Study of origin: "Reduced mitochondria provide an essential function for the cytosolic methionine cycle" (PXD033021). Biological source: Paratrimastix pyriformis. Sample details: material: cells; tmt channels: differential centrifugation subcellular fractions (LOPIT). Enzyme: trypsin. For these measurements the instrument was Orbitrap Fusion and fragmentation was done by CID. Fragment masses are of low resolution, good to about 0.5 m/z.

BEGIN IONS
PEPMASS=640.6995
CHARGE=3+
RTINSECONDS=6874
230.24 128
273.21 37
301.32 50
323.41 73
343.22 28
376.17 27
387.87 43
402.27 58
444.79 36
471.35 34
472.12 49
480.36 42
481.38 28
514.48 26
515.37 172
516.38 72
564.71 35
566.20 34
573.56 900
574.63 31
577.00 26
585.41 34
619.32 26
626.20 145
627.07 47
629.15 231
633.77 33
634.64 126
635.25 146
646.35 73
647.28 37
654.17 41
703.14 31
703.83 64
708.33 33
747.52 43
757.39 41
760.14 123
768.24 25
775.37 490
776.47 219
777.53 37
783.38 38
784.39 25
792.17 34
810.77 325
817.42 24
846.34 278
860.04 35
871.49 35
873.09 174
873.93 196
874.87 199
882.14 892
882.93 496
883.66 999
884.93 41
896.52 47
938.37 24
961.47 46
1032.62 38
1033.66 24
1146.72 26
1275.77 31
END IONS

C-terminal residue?
It is arginine (R).

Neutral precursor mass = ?
Applying (m/z − 1.00728) × 3 yields 1919.077 Da.

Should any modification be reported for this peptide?
Yes, it is modified: a TMT 6/10/11-plex tag on the N-terminus and a TMT 6/10/11-plex tag on K11.

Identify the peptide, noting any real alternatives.
* (+229.16)-ATIMEWANEIK(+229.16)R 99%

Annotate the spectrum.
573.56 -> y7 2+; 775.37 -> b5; 810.77 -> y11 2+; 629.15 -> y8-H2O 2+ or b9-H2O 2+; 776.47 -> b5 isotope; 873.93 -> b11 2+; 515.37 -> b3; 634.64 -> precursor-H2O 3+; 760.14 -> y10 2+; 646.35 -> b4; 516.38 -> b3 isotope; 402.27 -> b2; 301.32 -> b1; 961.47 -> b6; 387.87 -> y4 2+; 480.36 -> y6 2+; 1032.62 -> b7; 273.21 -> a1; 647.28 -> b4 isotope; 444.79 -> y5 2+; 871.49 -> y5-NH3; 471.35 -> y6-H2O 2+; 1275.77 -> b9; 1146.72 -> b8; 1033.66 -> b7 isotope

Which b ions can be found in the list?
b1, b2, b3, b4, b5, b6, b7, b8, b9 and b11.

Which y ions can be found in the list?
y4, y5, y6, y7, y10 and y11.

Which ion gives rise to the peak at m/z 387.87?
The peak at m/z 387.87 is the ion y4 2+, which here means the last 4 residues (EIKR), charge 2+.